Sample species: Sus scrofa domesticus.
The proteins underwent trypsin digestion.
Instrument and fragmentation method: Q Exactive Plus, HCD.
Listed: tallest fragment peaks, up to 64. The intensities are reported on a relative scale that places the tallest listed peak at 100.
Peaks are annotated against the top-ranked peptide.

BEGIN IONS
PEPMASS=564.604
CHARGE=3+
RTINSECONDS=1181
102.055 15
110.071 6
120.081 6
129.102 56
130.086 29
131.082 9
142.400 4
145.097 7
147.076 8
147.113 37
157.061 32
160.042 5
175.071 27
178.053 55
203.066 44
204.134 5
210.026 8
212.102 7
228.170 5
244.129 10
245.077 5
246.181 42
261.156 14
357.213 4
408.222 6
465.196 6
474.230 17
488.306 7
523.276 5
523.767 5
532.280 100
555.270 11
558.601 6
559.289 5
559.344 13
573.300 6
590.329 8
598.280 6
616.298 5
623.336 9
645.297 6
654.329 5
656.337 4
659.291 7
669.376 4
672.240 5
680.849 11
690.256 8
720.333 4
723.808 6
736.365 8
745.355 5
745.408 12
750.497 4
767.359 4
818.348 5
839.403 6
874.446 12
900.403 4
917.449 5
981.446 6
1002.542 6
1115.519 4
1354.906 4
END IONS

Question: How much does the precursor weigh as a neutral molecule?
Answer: Evaluating 3 × (m/z − 1.00728) gives 1690.790 Da.

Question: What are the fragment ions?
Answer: {"y1 +K": 147.113, "y2 +V": 246.181, "y4 +LE": 488.306, "y5 +A": 559.344, "y7 +GE": 745.408, "y8 +E": 874.446, "y9 +K": 1002.542, "y10 2+ +D": 559.289, "y11 2+ +K": 623.336, "y12 2+ +D": 680.849, "b2 +SD": 203.066, "b6": 690.256, "b7 +K": 818.348, "b12 2+": 659.291, "b13 2+ +E": 723.808, "y1-H2O": 129.102, "y1-NH3": 130.086, "y2-H2O": 228.170, "y3-H2O": 357.213, "y13-H2O 2+": 736.365, "b6-H2O": 672.240, "b8-H2O 2+": 465.196, "a2": 175.071, "precursor-H2O 3+": 558.601, "imm. E": 102.055}

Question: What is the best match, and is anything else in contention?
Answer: SDEDKDKEGEALEVK
ID confidence: firm, 99%

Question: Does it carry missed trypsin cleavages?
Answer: 2, namely after K5 and K7.